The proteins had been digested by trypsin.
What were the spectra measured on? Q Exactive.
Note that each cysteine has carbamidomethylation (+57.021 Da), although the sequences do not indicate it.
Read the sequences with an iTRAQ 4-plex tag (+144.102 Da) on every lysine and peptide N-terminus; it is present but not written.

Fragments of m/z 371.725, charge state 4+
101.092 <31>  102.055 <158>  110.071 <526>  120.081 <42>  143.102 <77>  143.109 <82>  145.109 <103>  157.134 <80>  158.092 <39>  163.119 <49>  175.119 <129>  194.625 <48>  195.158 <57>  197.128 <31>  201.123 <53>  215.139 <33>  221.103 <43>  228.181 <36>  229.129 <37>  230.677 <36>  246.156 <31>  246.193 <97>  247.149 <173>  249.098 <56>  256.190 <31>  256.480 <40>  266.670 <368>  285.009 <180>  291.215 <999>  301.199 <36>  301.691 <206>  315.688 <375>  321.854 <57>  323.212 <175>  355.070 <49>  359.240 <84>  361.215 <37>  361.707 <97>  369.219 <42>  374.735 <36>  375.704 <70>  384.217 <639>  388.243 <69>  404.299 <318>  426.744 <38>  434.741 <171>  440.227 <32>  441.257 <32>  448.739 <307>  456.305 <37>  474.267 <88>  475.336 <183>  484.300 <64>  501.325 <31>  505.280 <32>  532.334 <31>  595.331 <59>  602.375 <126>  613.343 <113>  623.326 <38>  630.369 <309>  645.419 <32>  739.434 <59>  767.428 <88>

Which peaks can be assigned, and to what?
291.215,y1 +K
404.299,y2 +I
475.336,y3 +A
388.243,b2 +SR
194.625,b2++
501.325,b3 +L
630.369,b4 +E
315.688,b4++
767.428,b5 +H
384.217,b5++
256.480,b5+++
448.739,b6++ +E
505.280,b7++ +L
484.300,b3-NH3
613.343,b4-NH3
375.704,b5-NH3++
440.227,b6-NH3++
602.375,a4
739.434,a5
102.055,imm E
110.071,imm H
145.109,whole tag

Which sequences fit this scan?
SRLEHELAIK
Estimated probability: 0.99

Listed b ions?
b2, b3, b4, b5, b6 and b7.